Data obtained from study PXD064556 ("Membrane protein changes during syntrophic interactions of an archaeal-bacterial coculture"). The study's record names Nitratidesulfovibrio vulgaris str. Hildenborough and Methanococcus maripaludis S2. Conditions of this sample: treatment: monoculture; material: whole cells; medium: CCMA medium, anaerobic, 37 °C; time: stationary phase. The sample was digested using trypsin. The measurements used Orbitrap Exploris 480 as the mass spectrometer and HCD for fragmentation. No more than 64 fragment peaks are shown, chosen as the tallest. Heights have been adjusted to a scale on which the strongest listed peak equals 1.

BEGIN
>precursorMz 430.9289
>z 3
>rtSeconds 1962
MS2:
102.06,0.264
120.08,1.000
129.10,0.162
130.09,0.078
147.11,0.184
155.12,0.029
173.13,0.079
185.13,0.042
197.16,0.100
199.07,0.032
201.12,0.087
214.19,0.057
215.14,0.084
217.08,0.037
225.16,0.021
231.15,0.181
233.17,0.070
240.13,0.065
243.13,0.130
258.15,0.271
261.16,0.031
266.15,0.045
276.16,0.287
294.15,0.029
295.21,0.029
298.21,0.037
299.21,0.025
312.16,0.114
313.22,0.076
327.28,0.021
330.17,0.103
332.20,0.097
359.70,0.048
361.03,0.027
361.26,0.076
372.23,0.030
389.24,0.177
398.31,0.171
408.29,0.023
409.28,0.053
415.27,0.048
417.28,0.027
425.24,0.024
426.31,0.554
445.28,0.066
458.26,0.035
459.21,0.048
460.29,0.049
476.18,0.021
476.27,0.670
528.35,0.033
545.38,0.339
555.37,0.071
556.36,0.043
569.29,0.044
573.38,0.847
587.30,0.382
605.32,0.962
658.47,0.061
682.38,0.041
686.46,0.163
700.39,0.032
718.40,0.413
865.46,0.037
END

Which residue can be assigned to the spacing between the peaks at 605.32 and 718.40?
Difference 113.08, in line with leucine or isoleucine (L/I) (residue mass 113.08).

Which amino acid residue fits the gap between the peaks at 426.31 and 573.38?
Gap 147.07: phenylalanine (F), residue mass 147.07.

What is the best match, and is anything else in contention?
KIALFLESLEK
P(correct): 99%

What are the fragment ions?
y1+ 147.11
y2+ 276.16
y3+ 389.24
y4+ 476.27
y5+ 605.32
y6+ 718.40
y6++ 359.70
y7+ 865.46
b3+ 313.22
b4+ 426.31
b5+ 573.38
b6+ 686.46
y1-H2O+ 129.10
y1-NH3+ 130.09
y2-H2O+ 258.15
y4-H2O+ 458.26
y5-H2O+ 587.30
y6-H2O+ 700.39
b2-NH3+ 225.16
b3-H2O+ 295.21
b4-H2O+ 408.29
b4-NH3+ 409.28
b5-H2O+ 555.37
a2+ 214.19
a4+ 398.31
a5+ 545.38
a6+ 658.47
int(SL-CO) 173.13
int(IA) 185.13
int(ES-H2O) 199.07
int(SL) 201.12
int(LE-CO) 215.14
int(ES) 217.08
int(LF-CO) 233.17
int(LE) 243.13
int(LF) 261.16
int(IAL) 298.21
int(LES-H2O) 312.16
int(LES) 330.17
int(ALF) 332.20
int(IALF) 445.28
int(ESLE) 459.21
immonium E 102.06
immonium F 120.08